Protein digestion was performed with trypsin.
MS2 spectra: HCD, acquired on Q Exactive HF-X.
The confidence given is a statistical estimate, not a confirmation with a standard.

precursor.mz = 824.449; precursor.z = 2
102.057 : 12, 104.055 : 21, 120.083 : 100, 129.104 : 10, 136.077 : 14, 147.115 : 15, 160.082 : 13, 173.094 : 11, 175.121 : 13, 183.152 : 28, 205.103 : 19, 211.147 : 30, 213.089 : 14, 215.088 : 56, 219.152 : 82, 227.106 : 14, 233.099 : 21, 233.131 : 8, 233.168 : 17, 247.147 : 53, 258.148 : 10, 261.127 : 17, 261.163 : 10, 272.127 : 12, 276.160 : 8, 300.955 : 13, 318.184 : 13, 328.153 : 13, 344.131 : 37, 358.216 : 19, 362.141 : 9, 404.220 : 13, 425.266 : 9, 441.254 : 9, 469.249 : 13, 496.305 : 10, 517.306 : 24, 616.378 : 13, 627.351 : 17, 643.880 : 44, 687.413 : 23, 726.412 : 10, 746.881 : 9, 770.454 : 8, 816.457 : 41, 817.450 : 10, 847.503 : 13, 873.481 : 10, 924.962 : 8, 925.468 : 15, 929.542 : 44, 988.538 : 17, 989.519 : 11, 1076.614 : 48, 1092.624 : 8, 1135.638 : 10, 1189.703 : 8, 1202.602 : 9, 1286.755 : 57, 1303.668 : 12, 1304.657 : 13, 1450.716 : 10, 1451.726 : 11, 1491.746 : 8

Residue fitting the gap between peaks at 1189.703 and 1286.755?
Gap: 97.052 | Match: proline (P) | Residue mass: 97.053

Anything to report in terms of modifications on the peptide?
No reportable modification.

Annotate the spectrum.
147.115  y(1)
276.160  y(2)
404.220  y(3)
517.306  y(4)
616.378  y(5)
687.413  y(6)
816.457  y(7)
929.542  y(8)
1076.614  y(9)
1189.703  y(10)
1286.755  y(11)
643.880  y(11)²⁺
233.099  b(2)
362.141  b(3)
129.104  y(1)-H2O
258.148  y(2)-H2O
215.088  b(2)-H2O
344.131  b(3)-H2O
205.103  a(2)
183.152  internal PL-CO
211.147  internal PL
227.106  internal EP
233.168  internal LF-CO
261.163  internal LF
328.153  internal TEP
358.216  internal PLF
102.057  Imm-E
104.055  Imm-M
120.083  Imm-F

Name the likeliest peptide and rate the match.
1) MTEPLFLEAVLQEK | 0.99
Apparently also in the isolation window: FVATSDPETAFTDVDFVMAHIR, 3+, precursor 823.74. Ions: y(1) 175.121, b(2) 247.147, b(3) 318.184, y(3) 425.266, y(4) 496.305, y(5) 627.351, y(11) 1303.668